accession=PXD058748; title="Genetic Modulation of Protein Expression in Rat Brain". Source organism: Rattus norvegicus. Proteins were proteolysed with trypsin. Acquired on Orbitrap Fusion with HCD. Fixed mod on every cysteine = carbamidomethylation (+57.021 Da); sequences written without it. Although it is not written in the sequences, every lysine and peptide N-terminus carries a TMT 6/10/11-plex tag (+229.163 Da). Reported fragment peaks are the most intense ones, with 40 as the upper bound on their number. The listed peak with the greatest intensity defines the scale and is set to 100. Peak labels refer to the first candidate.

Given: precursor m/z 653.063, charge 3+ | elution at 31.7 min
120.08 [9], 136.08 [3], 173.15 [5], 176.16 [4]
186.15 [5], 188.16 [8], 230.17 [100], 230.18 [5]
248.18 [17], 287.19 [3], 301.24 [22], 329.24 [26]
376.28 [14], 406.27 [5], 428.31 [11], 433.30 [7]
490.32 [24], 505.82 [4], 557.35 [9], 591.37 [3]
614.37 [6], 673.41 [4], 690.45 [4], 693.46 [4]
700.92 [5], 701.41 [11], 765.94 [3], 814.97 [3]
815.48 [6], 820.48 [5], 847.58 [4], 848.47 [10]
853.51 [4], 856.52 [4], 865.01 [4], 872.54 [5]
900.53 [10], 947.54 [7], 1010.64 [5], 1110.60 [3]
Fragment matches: 376.28 -> y1 +K, 433.30 -> y2 +G, 490.32 -> y3 +G, 847.58 -> y4 +K, 1010.64 -> y5 +Y, 505.82 -> y5++, 700.92 -> y9++, 814.97 -> y11++ +VE, 329.24 -> b1 +V, 428.31 -> b2 +V, 557.35 -> b3 +E, 614.37 -> b4 +G, 701.41 -> b5 +S, 848.47 -> b6 +F, 947.54 -> b7 +V, 1110.60 -> b8 +Y, 301.24 -> a1, 673.41 -> a5, 820.48 -> a6, 120.08 -> imm(F), 136.08 -> imm(Y), 230.17 -> cleaved tag, 815.48 -> y11++ iso1
Proposed peptides:
* VVEGSFVYKGGK 99%
Mods: only the fixed ones; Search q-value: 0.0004; Protein match: Rab GDP dissociation inhibitor alpha (Gdi1, P50398); Residues the ladder does not order: none